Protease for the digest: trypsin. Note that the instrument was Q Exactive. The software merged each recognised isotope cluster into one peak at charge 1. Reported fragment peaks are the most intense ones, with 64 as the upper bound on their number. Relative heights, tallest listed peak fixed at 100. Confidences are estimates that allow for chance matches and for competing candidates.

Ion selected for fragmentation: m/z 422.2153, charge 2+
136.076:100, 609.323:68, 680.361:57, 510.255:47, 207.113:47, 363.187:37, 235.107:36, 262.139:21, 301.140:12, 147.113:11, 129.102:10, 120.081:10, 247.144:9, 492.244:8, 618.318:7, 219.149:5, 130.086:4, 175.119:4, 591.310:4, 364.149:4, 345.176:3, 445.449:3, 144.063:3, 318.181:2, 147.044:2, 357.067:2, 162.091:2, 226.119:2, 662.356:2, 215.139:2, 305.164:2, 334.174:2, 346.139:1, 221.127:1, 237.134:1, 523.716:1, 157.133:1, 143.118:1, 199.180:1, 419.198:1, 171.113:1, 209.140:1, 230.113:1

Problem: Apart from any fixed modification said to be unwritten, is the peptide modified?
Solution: Modifications to report: none.

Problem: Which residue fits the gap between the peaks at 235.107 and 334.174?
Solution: The difference is 99.067, which corresponds to valine (V), residue mass 99.068.

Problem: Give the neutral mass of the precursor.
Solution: 842.416 Da, where the mass equals 2 times (m/z − 1.00728).

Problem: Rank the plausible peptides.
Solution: YAVFTDK
Est. probability: 0.99

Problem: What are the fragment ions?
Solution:
- 147.113: y1
- 262.139: y2
- 363.187: y3
- 510.255: y4
- 609.323: y5
- 305.164: y5^2
- 680.361: y6
- 235.107: b2
- 334.174: b3
- 129.102: y1-H2O
- 130.086: y1-NH3
- 345.176: y3-H2O
- 492.244: y4-H2O
- 591.310: y5-H2O
- 662.356: y6-H2O
- 207.113: a2
- 143.118: internal AV-CO
- 171.113: internal AV
- 219.149: internal VF-CO
- 247.144: internal VF
- 318.181: internal AVF
- 346.139: internal FTD-H2O
- 364.149: internal FTD
- 120.081: imm F
- 136.076: imm Y

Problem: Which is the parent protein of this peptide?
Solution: Large ribosomal subunit protein uL23cz/uL23cy (rpl23-A, P61845), residues 6 to 12; it is shared, with other genes numbering 1.

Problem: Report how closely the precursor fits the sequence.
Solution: We calculate m/z 422.2160, so the error is -1.6 ppm.

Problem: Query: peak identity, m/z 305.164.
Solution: The peak at m/z 305.164 is assigned to y5^2, which represents the last 5 residues (VFTDK), charge 2+.